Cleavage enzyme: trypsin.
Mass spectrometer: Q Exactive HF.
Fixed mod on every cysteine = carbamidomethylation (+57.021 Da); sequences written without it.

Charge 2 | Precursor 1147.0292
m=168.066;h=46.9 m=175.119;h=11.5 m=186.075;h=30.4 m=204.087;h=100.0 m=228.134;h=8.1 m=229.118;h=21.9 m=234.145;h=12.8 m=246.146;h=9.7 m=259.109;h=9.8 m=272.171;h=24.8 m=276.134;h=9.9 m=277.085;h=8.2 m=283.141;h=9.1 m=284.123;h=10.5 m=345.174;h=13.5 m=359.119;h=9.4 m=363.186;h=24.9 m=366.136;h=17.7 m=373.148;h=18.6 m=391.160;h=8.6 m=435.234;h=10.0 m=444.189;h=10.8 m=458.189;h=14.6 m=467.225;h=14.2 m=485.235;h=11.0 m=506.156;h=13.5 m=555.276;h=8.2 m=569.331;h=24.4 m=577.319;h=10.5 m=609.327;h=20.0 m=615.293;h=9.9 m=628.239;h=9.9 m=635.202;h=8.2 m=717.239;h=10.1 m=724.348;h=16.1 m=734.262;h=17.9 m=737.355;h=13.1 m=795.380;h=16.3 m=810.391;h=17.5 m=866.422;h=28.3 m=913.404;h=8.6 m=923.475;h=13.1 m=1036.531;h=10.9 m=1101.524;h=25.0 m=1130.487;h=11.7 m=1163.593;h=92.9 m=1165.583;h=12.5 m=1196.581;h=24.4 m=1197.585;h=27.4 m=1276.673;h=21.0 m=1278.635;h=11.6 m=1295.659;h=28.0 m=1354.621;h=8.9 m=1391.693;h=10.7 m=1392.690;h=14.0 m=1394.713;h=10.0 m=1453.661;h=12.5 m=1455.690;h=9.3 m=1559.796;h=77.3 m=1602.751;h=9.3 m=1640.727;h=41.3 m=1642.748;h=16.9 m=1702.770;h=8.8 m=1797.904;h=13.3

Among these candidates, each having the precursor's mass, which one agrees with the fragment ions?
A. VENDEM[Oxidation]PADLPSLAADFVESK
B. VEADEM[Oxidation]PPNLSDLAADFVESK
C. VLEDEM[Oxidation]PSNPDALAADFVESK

A, peptide VENDEM[Oxidation]PADLPSLAADFVESK. Per candidate, the matched b and y ions number 13 for A, 7 for B and 7 for C.

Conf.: 99%
Ion assignments: {"234.145": "y2", "363.186": "y3", "609.327": "y5", "724.348": "y6", "795.380": "y7", "866.422": "y8", "1163.593": "y11", "1276.673": "y12", "1391.693": "y13", "1559.796": "y15", "229.118": "b2", "458.189": "b4", "734.262": "b6", "345.174": "y3-H2O", "717.239": "b6-NH3", "284.123": "internal PAD", "359.119": "internal END", "506.156": "internal NDEM[Oxidation]", "555.276": "internal PSLAAD", "1392.690": "y13 M+1"}